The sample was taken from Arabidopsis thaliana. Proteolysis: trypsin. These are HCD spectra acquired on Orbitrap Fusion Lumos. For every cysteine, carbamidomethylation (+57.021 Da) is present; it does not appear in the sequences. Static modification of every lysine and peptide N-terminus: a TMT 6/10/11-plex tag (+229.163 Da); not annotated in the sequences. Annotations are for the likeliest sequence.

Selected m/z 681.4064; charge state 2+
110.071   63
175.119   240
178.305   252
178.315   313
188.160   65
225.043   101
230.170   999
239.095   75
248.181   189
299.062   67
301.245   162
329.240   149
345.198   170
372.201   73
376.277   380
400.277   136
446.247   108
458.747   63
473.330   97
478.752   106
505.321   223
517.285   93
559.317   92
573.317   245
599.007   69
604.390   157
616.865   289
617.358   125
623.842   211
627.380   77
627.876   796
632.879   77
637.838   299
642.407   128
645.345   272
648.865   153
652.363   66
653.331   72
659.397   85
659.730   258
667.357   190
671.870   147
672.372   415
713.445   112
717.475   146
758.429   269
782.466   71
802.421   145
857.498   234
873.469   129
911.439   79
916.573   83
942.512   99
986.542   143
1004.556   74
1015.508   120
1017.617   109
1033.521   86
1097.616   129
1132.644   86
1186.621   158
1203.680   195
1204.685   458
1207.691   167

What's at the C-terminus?
K, that is, lysine.

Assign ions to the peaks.
230.170 is cleaved tag, 376.277 is y1, 645.345 is b4, 758.429 is b5, 857.498 is b6, 505.321 is y2, 345.198 is b1, 604.390 is y3, 717.475 is y4, 986.542 is b7, 1017.617 is y7, 446.247 is b2, 517.285 is b3, 916.573 is y6

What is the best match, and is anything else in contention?
#1 DTAQLVEK [0.99]

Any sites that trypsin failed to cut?
Count: 0.